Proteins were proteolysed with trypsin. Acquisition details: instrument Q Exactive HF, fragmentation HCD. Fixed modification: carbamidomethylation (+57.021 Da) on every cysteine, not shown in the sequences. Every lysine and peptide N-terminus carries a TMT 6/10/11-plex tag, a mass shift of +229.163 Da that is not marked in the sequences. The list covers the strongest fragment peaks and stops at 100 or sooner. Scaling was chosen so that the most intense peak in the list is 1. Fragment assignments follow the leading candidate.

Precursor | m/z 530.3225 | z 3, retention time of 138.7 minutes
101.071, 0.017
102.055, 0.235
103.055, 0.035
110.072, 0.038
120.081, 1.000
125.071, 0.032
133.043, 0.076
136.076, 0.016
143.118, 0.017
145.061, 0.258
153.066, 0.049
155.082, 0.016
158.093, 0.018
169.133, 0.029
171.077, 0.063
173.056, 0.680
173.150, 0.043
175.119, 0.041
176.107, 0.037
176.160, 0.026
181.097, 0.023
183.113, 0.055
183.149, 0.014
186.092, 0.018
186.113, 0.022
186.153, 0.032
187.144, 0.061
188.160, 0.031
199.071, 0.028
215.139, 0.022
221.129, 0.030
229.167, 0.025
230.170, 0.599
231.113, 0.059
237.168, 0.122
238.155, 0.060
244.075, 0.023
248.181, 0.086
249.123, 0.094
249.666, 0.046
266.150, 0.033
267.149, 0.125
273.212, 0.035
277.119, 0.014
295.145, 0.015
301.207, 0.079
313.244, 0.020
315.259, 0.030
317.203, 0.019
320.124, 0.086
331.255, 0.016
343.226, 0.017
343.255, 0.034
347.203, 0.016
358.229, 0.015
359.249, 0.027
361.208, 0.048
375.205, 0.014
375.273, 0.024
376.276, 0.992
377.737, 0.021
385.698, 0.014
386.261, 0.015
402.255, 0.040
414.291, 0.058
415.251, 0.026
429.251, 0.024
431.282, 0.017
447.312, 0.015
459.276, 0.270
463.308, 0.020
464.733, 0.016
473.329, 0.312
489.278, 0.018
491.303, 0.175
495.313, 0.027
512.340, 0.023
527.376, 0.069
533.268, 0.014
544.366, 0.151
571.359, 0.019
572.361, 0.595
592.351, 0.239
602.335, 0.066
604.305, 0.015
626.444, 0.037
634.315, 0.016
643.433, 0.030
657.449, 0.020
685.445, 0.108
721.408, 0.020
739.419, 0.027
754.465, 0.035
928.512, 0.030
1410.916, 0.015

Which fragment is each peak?
imm C(cam) at 133.043 | cleaved tag at 230.170 | y2²⁺ at 237.168 | a1 at 273.212 | b1 at 301.207 | y1-NH3 at 359.249 | y1 at 376.276 | b2 at 402.255 | a3 at 431.282 | b3 at 459.276 | y2 at 473.329 | y3-H2O at 512.340 | a4 at 544.366 | b4 at 572.361 | y4 at 643.433 | a5 at 657.449 | b5 at 685.445 | b7-H2O at 928.512

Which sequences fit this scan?
  ATGIICTIGPK [confident, 99%]
Likely co-fragmented peptide: AIIVLSETGETAR/3 at m/z 530.31, with y1 at 175.119 | y3 at 347.203 | b2 at 414.291 | b3 at 527.376 | y5 at 533.268 | b4 at 626.444 | y6 at 634.315